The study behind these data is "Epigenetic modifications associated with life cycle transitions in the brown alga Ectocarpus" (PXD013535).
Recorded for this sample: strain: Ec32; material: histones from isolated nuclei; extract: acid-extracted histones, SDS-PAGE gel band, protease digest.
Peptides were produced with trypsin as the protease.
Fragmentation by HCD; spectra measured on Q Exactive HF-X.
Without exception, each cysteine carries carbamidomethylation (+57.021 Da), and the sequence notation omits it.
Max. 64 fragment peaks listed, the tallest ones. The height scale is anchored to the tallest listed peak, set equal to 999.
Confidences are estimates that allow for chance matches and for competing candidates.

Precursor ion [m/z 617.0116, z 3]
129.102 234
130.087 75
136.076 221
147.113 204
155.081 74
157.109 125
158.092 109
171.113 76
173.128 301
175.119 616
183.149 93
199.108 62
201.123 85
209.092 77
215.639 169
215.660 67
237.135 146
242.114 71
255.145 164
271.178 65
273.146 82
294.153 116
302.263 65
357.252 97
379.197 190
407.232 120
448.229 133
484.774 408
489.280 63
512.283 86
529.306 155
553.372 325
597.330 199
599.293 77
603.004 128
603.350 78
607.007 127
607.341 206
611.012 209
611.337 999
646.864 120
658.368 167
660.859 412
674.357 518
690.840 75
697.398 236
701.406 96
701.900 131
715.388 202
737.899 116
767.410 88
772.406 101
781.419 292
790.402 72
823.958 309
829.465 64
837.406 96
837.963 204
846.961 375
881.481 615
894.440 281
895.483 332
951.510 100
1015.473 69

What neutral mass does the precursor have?
First m/z − 1.00728, then × 3: 1848.013 Da.

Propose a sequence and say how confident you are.
RGSFPLGPRPSPAPGSLR
Match probability: 0.99

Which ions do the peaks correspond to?
y1 +R 175.119; y5 529.306; y7 +PA 697.398; y9 +PS 881.481; y14++ 701.406; y17++ +GSF 846.961; b4 448.229; b5++ +P 273.146; b6 +L 658.368; b7 +G 715.388; b9++ +PR 484.774; b13++ 660.859; b15++ +PG 737.899; b16++ +S 781.419; b17++ +L 837.963; y1-H2O 157.109; y1-NH3 158.092; y2-NH3 271.178; y5-NH3 512.283; y8-NH3 767.410; b9-NH3 951.510; b16-H2O++ 772.406; precursor-H2O+++ 611.012; precursor-NH3+++ 611.337; GP internal 155.081; LG internal 171.113; SL-CO internal 173.128; SL internal 201.123; PGS internal 242.114

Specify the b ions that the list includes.
b4, b5, b6, b7, b9, b13, b15, b16 and b17.